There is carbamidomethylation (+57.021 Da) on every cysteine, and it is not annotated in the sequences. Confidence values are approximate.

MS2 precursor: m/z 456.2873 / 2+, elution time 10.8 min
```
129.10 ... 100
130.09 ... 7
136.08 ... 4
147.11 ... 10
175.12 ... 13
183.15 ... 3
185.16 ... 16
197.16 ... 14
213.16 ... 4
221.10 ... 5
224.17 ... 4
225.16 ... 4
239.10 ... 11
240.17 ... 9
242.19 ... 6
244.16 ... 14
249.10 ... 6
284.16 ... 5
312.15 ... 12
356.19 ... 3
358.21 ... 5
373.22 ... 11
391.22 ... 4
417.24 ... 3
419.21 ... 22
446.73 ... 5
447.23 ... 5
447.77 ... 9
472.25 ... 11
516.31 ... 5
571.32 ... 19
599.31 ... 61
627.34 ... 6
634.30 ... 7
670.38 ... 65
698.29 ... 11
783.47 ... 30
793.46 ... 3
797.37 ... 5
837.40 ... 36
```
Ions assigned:
y(1)	147.11
y(2)	244.16
y(3)	358.21
y(4)	472.25
y(5)	571.32
y(6)	670.38
y(7)	783.47
b(2)	242.19
y(1)-H2O	129.10
y(1)-NH3	130.09
b(2)-H2O	224.17
b(2)-NH3	225.16
precursor-NH3++	447.77
Peptide matches:
* KIVVNNPK: 0.99
Modified residues: none
Formula: C41H74N12O11
Bonds covered: 7 of 7
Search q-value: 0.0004
Protein: Transcription factor dpl-1 (dpl-1, Q22703)
Location: 542-549

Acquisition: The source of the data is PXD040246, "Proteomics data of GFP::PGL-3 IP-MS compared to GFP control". Source organism: Caenorhabditis elegans. Recorded for this sample: material: embryos; treatment: heat stress (26 °C); extract: GFP-Trap immunoprecipitation. Proteins were subjected to digestion with trypsin. MS instrument: Orbitrap Exploris 480 | fragmentation: HCD.